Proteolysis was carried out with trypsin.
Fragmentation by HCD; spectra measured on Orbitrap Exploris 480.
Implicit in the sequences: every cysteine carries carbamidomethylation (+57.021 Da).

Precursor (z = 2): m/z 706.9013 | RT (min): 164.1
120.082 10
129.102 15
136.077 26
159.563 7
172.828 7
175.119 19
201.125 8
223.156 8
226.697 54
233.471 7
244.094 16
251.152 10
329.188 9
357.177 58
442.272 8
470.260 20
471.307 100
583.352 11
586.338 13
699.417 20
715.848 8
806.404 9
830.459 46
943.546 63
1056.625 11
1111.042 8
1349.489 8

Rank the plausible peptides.
LDQILMLDPAKR (prob. 99%)

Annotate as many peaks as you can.
m/z 175.12: y1
m/z 471.31: y4
m/z 586.34: y5
m/z 699.42: y6
m/z 830.46: y7
m/z 943.55: y8
m/z 1056.63: y9
m/z 357.18: b3
m/z 470.26: b4
m/z 583.35: b5
m/z 201.13: a2
m/z 329.19: a3
m/z 244.09: internal DQ

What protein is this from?
Serine/threonine-protein kinase PRP4 homolog (PRP4K, Q13523), residues 980 to 991.

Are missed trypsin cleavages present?
Missed sites: 1, after K11.

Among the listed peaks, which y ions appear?
y1, y4, y5, y6, y7, y8 and y9.